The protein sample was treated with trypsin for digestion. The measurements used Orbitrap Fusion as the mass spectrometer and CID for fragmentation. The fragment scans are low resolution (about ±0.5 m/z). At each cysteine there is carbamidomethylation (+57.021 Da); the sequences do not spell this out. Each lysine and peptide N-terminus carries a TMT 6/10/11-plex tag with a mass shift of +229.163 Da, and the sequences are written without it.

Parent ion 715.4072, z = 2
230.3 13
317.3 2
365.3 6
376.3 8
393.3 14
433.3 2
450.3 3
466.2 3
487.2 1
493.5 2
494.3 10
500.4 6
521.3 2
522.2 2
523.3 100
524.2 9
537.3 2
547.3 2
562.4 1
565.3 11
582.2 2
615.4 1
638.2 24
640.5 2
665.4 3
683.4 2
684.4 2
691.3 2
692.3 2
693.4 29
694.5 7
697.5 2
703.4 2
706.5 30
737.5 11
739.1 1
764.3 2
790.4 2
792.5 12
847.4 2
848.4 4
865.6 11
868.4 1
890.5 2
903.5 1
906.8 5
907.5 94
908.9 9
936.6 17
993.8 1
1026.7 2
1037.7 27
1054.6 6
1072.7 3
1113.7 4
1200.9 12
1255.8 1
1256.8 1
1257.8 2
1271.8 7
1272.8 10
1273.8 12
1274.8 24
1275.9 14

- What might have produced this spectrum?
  {"YTAQVDFK": "firm, 99%"}

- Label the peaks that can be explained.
  y1: 376.3
y2: 523.3
y3: 638.2
y4: 737.5
y5: 865.6
y5^2+: 433.3
y6: 936.6
y7: 1037.7
b1: 393.3
b2: 494.3
b3: 565.3
b4: 693.4
b5: 792.5
b6: 907.5
b7: 1054.6
y5-18: 847.4
y5-17: 848.4
b3-18: 547.3
b6-17: 890.5
a1: 365.3
a2: 466.2
a4: 665.4
precursor-18^2+: 706.5
y2 iso1: 524.2
b4 iso1: 694.5

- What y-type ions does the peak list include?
  y1, y2, y3, y4, y5, y6 and y7.

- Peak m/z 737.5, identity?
  m/z 737.5 represents y4, namely the last 4 residues (VDFK), charge 1+.

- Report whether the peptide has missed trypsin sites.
  None.

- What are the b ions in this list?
  b1, b2, b3, b4, b5, b6 and b7.